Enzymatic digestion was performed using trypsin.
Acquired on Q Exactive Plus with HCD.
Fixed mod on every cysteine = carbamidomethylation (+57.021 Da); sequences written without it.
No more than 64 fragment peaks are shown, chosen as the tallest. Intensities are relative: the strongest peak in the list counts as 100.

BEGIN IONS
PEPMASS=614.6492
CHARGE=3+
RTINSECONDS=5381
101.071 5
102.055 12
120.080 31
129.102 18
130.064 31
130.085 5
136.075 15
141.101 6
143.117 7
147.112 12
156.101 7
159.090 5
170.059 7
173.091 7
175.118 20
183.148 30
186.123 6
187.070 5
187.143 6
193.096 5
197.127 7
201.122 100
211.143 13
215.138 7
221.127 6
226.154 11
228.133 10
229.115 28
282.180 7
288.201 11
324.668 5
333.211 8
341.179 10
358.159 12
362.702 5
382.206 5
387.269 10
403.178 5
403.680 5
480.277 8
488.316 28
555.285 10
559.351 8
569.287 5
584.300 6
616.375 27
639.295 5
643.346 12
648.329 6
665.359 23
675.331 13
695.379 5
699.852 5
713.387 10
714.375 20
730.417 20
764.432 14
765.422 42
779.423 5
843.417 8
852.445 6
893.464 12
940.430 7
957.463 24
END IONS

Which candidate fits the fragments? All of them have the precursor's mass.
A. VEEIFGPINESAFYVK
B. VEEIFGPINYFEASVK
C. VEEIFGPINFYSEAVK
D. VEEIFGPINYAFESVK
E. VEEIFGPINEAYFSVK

Choice E (VEEIFGPINEAYFSVK). Matched b and y ions stand at 8 for A, 8 for B, 7 for C, 8 for D and 11 for E.

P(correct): 99%
Assignments: 102.055 Imm-E; 120.080 Imm-F; 129.102 y1-H2O; 130.085 y1-NH3; 136.075 Imm-Y; 147.112 y1; 201.122 a2; 229.115 b2; 333.211 y3; 358.159 b3; 382.206 int GPIN; 480.277 y4; 584.300 y10^2; 643.346 y5; 675.331 b6; 714.375 y6; 843.417 y7; 940.430 y8-NH3; 957.463 y8